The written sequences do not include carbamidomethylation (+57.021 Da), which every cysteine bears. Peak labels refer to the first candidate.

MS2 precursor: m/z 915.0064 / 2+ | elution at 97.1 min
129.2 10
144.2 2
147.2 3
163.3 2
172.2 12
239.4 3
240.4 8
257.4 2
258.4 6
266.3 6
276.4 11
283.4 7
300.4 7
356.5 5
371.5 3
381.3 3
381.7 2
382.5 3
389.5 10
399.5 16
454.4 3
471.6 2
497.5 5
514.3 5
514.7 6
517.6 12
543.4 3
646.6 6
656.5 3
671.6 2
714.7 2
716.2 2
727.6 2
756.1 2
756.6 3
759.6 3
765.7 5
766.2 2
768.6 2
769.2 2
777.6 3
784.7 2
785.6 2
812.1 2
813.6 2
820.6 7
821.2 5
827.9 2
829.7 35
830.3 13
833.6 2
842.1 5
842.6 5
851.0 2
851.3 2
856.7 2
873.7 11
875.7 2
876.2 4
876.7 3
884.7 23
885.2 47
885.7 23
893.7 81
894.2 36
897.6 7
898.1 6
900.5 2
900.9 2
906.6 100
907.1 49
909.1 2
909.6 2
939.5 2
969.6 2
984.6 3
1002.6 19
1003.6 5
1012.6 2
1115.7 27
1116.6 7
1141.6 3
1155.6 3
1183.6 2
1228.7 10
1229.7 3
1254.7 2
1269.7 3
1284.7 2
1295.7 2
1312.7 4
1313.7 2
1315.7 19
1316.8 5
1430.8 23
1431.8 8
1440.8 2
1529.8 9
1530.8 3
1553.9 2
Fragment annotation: 147.2 y1+, 276.4 y2+, 389.5 y3+, 517.6 y4+, 646.6 y5+, 759.6 y6+, 873.7 y7+, 1002.6 y8+, 1115.7 y9+, 1228.7 y10+, 1315.7 y11+, 1430.8 y12+, 1529.8 y13+, 765.7 y13++, 829.7 y14++, 172.2 b1+, 300.4 b2+, 399.5 b3+, 514.3 b4+, 1312.7 b11+, 1553.9 b13+, 129.2 y1-H2O+, 984.6 y8-H2O+, 283.4 b2-NH3+, 381.3 b3-H2O+, 382.5 b3-NH3+, 497.5 b4-NH3+, 1295.7 b11-NH3+, 1003.6 y8+ isotope, 1116.6 y9+ isotope, 1229.7 y10+ isotope, 1313.7 b11+ isotope, 1316.8 y11+ isotope, 1431.8 y12+ isotope, 1530.8 y13+ isotope
Top candidate: (+43.01)-QKVDSLLENLEKIEK - highly likely, 85%
Explained intensity: 37%; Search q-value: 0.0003; Precursor neutral mass: 1827.998 Da

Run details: The sample analysed here came from Homo sapiens. The digestion used trypsin. Peptides were fragmented with HCD and the spectra were recorded on Orbitrap Fusion Lumos. Low-resolution MS/MS; allow 0.5 m/z on fragment masses.